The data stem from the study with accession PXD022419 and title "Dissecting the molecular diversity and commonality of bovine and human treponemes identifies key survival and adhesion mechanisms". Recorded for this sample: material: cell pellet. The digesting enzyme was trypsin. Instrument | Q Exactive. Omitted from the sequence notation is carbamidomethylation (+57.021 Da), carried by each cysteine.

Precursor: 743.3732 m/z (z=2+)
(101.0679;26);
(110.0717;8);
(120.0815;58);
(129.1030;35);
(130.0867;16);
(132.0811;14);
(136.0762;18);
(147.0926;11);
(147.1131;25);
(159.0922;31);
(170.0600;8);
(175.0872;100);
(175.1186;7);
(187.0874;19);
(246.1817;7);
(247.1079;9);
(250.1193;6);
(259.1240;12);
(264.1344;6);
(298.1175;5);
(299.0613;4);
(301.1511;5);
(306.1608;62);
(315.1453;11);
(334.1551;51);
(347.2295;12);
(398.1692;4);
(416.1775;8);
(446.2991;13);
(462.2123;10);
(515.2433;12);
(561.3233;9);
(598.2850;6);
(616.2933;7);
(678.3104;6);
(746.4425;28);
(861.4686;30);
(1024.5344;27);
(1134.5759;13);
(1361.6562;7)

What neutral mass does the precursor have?
In daltons, 1484.732, from (m/z − 1.00728) × 2.

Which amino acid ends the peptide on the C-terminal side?
Lysine, written K.

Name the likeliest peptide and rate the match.
1. FWQYN(deam)GKDVTVK (0.99)

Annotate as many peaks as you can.
120.0815: immonium F
129.1030: y1-H2O
130.0867: y1-NH3
136.0762: immonium Y
147.1131: y1
159.0922: immonium W
246.1817: y2
301.1511: internal-N(deam)GK
306.1608: a2
315.1453: internal-WQ
334.1551: b2
347.2295: y3
416.1775: internal-N(deam)GKD
446.2991: y4
462.2123: b3
561.3233: y5
746.4425: y7
861.4686: y8
1024.5344: y9
1134.5759: y10-H2O

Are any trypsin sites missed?
Missed after K7; count 1.

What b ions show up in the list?
b2 and b3.